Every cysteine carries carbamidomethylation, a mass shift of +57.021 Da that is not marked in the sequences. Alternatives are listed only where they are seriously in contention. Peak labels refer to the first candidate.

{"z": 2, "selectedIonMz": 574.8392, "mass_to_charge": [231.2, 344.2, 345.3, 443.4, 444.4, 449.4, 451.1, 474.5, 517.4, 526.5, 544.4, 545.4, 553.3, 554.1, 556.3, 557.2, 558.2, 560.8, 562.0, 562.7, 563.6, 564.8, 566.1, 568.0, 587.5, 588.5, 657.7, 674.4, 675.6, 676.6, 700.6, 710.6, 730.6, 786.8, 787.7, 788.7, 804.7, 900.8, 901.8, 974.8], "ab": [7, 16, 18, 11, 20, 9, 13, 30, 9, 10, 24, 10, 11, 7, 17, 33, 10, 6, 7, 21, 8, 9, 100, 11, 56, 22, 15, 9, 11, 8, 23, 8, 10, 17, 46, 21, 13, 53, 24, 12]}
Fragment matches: 345.3 (y3+ +GLR), 474.5 (y4+ +E), 587.5 (y5+ +I), 700.6 (y6+ +L), 787.7 (y7+ +S), 900.8 (y8+ +L), 451.1 (y8++), 449.4 (b4+), 675.6 (b6+ +LI), 804.7 (b7+ +E), 974.8 (b9+ +GL), 231.2 (b2-H2O+), 566.1 (p-H2O++), 588.5 (y5+ isotope), 788.7 (y7+ isotope), 901.8 (y8+ isotope)
Peptide: FTLSLIEGLR, probability 99%
Modifications: none
Elemental formula: C53H89N13O15
Mass error: +3.3 ppm
Cleavages seen: 7 of 9
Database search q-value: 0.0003
Protein match: C2 domain-containing protein (SELMODRAFT_27199, D8QST1)

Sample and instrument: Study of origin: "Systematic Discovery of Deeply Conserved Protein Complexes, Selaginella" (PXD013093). Origin (species): Selaginella moellendorffii. Sample conditions: run type: fraction series; material: green tissue; extract: native protein extract, size exclusion chromatography; fraction: SEC fraction 30. Peptides were produced with trypsin as the protease. Which instrument? Orbitrap Fusion Lumos. Low-resolution MS/MS; allow 0.5 m/z on fragment masses.